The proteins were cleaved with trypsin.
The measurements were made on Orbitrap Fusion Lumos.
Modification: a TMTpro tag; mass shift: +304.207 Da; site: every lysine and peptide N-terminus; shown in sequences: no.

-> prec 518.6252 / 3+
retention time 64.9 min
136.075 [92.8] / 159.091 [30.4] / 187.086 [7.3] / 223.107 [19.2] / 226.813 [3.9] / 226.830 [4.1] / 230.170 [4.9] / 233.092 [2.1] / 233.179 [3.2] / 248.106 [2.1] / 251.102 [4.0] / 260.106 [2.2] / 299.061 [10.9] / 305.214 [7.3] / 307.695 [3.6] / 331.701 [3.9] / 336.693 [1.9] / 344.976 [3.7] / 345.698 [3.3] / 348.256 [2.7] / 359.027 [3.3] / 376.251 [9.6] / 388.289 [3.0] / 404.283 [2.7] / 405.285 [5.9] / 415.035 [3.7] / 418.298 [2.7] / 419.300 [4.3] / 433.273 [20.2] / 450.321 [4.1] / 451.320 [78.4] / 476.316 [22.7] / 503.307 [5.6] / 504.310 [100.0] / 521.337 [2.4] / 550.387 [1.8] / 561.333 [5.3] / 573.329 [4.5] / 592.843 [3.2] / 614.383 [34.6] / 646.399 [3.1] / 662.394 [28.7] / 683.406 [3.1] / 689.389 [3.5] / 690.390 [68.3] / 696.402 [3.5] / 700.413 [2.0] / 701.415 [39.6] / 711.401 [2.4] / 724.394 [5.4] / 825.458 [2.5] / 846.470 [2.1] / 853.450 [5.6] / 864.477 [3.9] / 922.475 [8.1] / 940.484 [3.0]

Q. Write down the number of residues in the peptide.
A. 8 residues in total.

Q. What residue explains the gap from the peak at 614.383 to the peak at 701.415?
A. Between the peaks lies a gap of 87.032, matching serine (S), for which the residue mass is 87.032.

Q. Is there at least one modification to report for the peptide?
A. No, there is none to report.

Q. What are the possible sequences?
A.
- AGAWYSYK, 0.99

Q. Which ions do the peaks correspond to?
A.
| m/z | ion |
|---|---|
| 504.310 | b(3) |
| 136.075 | imm. Y |
| 451.320 | y(1) |
| 690.390 | b(4) |
| 701.415 | y(3) |
| 614.383 | y(2) |
| 159.091 | imm. W |
| 662.394 | a(4) |
| 476.316 | a(3) |
| 433.273 | b(2) |
| 223.107 | int YS-CO |
| 376.251 | b(1) |
| 922.475 | b(6)-H2O |
| 305.214 | tag ion |
| 853.450 | b(5) |
| 251.102 | int YS |
| 864.477 | y(4) |
| 307.695 | y(2)²⁺ |
| 683.406 | y(3)-H2O |
| 940.484 | b(6) |
| 348.256 | a(1) |
| 825.458 | a(5) |
| 233.092 | int YS-H2O |
| 846.470 | y(4)-H2O |